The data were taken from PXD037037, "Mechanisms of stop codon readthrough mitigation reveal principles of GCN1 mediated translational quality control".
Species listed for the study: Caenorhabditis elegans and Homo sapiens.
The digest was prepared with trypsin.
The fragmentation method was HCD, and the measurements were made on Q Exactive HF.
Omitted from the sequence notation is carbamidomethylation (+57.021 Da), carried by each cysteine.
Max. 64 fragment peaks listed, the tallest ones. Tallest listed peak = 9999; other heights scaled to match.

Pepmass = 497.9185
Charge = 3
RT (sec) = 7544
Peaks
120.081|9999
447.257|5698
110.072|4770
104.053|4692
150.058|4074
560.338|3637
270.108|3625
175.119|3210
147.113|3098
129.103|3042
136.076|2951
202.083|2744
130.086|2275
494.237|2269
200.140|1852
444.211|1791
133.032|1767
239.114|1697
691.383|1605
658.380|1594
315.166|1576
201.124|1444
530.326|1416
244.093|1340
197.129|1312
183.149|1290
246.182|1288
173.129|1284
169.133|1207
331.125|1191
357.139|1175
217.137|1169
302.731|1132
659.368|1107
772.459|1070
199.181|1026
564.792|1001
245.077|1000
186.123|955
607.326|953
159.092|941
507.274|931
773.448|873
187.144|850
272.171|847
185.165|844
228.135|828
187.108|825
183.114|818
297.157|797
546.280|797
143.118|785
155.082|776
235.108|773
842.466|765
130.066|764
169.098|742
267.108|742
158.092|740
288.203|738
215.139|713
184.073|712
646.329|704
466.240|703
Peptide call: LSNELDEMISNVK (confidence 99%)
Elemental formula: C62H106N16O24S
Monoisotopic mass: 1490.7287 Da
Matched intensity: 31%
Source protein: MICOS complex subunit MIC60-2 (immt-2, Q9XXN2)
Order taken from the database: L1-S2, L5-E7, S10-N11
Matched peaks: [(104.05, "M immonium"), (129.10, "y1-H2O"), (130.09, "y1-NH3"), (147.11, "y1"), (173.13, "a2"), (183.11, "b2-H2O"), (201.12, "b2"), (246.18, "y2"), (297.16, "b3-H2O"), (315.17, "b3"), (331.13, "internal SNE"), (444.21, "b4"), (447.26, "y4"), (560.34, "y5"), (691.38, "y6")]